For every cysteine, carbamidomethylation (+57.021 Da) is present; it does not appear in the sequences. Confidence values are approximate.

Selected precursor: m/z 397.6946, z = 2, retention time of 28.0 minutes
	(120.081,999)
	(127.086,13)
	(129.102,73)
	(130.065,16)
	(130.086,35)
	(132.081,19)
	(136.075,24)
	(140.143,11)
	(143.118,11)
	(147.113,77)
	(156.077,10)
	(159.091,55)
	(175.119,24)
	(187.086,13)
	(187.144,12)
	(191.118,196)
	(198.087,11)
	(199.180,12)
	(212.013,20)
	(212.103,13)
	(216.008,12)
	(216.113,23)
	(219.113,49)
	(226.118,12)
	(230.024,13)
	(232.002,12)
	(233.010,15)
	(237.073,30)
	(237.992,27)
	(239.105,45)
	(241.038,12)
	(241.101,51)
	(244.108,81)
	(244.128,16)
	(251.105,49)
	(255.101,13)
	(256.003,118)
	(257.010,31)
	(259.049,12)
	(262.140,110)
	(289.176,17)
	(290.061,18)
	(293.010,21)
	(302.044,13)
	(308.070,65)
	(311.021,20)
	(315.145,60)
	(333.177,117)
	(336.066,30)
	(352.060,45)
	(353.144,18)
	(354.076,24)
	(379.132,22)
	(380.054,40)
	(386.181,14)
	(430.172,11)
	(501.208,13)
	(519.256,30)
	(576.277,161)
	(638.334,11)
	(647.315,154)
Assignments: y1 +K 147.11, y2 +D 262.14, y3 +A 333.18, y4 +W 519.26, y5 +G 576.28, y6 +A 647.32, b2 +FA 219.11, y1-H2O 129.10, y1-NH3 130.09, y2-H2O 244.13, a2 191.12, internal GW-CO 216.11, internal GW 244.11, internal AGW 315.15, internal AGWA 386.18, internal GWAD 430.17, imm F 120.08, imm W 159.09
Assignment: FAGWADK, 0.99
Mods: none
Molecular formula: C38H51N9O10
Calculated mass: 793.3759 Da
Mass error: -1.6 ppm
Bonds covered: 6 of 6
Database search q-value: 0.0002
Cleavage: one end was not made by the enzyme
Residues the ladder does not order: none

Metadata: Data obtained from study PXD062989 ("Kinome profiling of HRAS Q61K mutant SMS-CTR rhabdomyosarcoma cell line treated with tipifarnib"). Sample species: Homo sapiens. Experimental condition: strain: SMS-CTR; material: rhabdomyosarcoma cell line; genotype: HRAS Q61K mutant; extract: multiplexed kinase inhibitor bead enrichment. Protein digestion was performed with trypsin. The spectra come from Q Exactive HF, and fragmentation was by HCD.